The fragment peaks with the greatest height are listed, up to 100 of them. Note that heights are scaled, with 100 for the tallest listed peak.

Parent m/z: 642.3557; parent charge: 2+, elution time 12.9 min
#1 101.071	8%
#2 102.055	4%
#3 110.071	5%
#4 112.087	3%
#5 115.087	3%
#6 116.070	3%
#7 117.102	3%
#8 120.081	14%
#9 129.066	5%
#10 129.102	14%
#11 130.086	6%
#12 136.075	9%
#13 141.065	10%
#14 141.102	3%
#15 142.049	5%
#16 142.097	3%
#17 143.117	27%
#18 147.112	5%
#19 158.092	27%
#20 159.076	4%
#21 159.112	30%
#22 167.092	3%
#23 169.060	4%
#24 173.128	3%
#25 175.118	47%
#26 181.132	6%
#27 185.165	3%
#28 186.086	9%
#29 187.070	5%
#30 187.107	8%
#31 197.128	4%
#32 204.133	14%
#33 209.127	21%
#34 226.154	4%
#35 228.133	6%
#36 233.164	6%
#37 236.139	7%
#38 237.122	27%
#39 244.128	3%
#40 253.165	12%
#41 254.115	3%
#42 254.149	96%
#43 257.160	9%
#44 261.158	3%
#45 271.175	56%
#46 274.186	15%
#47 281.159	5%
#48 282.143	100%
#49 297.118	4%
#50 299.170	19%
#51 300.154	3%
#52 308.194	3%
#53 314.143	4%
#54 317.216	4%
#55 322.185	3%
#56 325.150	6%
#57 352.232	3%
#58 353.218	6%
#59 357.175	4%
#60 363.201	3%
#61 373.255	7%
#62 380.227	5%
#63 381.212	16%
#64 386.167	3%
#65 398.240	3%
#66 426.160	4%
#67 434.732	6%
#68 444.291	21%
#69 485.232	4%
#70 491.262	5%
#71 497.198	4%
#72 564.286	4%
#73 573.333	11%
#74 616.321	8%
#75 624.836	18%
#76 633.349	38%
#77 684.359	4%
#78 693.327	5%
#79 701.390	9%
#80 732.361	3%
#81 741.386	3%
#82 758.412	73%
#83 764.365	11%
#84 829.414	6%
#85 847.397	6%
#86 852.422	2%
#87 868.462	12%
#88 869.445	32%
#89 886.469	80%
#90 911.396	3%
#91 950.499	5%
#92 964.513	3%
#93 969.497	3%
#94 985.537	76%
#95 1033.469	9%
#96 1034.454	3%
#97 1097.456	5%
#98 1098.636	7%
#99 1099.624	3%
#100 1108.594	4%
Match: [Carbamidomethyl]-QLVQGQEAVVR
Probability correct: 0.50
Observed mass: 1282.697 Da
Fragment annotation: y1 = 175.118 | y2 = 274.186 | y3 = 373.255 | y4 = 444.291 | y5 = 573.333 | y6 = 701.390 | y7 = 758.412 | y8 = 886.469 | y9 = 985.537 | b1 = 186.086 | b2 = 299.170 | b3 = 398.240 | y2-NH3 = 257.160 | y6-NH3 = 684.359 | y7-NH3 = 741.386 | y8-H2O = 868.462 | y8-NH3 = 869.445 | y8-H2O++ = 434.732 | b2-H2O = 281.159 | b2-NH3 = 282.143 | b3-H2O = 380.227 | b3-NH3 = 381.212 | a1 = 158.092 | a2 = 271.175 | prec-H2O++ = 633.349 | int. VQ = 228.133 | int. EAV = 300.154 | int. QGQ = 314.143 | int. GQEA = 386.167 | imm. Q = 101.071 | imm. E = 102.055 | imm. R-NH3 = 112.087

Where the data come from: Cleaved with trypsin. Spectra were recorded on Q Exactive HF using HCD fragmentation.